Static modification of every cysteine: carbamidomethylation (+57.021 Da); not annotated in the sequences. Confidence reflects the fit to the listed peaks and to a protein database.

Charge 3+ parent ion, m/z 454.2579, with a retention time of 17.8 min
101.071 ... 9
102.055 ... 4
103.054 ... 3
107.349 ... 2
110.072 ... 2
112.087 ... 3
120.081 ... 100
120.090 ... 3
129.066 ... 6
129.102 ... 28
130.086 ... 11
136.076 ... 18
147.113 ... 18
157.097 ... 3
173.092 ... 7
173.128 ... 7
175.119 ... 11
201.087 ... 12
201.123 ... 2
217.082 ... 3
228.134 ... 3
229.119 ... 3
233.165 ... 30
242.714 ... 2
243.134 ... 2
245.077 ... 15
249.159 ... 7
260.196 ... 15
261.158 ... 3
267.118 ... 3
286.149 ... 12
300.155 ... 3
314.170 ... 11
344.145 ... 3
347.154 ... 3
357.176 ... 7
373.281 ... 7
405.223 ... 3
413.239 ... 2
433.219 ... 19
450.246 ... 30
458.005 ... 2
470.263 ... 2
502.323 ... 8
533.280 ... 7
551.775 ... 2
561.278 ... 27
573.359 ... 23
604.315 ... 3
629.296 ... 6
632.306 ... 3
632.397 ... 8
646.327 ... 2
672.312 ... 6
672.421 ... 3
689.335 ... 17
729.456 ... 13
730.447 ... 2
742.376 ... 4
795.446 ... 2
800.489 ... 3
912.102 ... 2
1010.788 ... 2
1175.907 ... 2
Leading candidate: REFQAGVAEIIK (high, 99%)
PTMs: none
Chemical formula: C61H101N17O18
Mass error: +0.6 ppm
Explained intensity: 67%
Cleavages seen: 10 of 11
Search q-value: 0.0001
Neutral mass: 1359.752 Da
Order taken from the database: R1-E2
Ions assigned:
- 147.11: y(1)
- 260.20: y(2)
- 373.28: y(3)
- 502.32: y(4)
- 573.36: y(5)
- 672.42: y(6)
- 729.46: y(7)
- 800.49: y(8)
- 286.15: b(2)
- 433.22: b(3)
- 561.28: b(4)
- 632.31: b(5)
- 689.34: b(6)
- 129.10: y(1)-H2O
- 130.09: y(1)-NH3
- 672.31: b(6)-NH3
- 405.22: a(3)
- 533.28: a(4)
- 129.07: AG internal
- 157.10: GV internal
- 173.09: AE-CO internal
- 201.09: AE internal
- 228.13: AGV internal
- 243.13: EI internal
- 300.16: VAE internal
- 314.17: AEI internal
- 357.18: GVAE internal
- 413.24: VAEI internal
- 101.07: imm(Q)
- 102.06: imm(E)
- 112.09: imm(R-NH3)
- 120.08: imm(F)

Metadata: Protease used: trypsin.